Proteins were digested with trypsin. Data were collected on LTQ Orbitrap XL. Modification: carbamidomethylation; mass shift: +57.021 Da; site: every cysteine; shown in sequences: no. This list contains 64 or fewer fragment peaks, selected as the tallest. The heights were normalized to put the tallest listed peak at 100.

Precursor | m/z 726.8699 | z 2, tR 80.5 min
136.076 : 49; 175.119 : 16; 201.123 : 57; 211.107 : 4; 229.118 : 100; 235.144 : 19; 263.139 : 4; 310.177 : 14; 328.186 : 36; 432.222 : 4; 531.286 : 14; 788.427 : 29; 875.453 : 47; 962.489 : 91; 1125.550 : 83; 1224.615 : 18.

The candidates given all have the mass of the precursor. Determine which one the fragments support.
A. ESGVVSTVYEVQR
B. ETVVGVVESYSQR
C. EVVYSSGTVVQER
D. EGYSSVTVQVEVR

C, i.e. EVVYSSGTVVQER. Matched b and y ions stand at 2 for A, 1 for B, 10 for C and 1 for D.

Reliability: secure
Peaks accounted for:
Imm-Y 136.076
y1 175.119
a2 201.123
b2-H2O 211.107
b2 229.118
int VY-CO 235.144
int VY 263.139
b3-H2O 310.177
b3 328.186
y3 432.222
y4 531.286
y7 788.427
y8 875.453
y9 962.489
y10 1125.550
y11 1224.615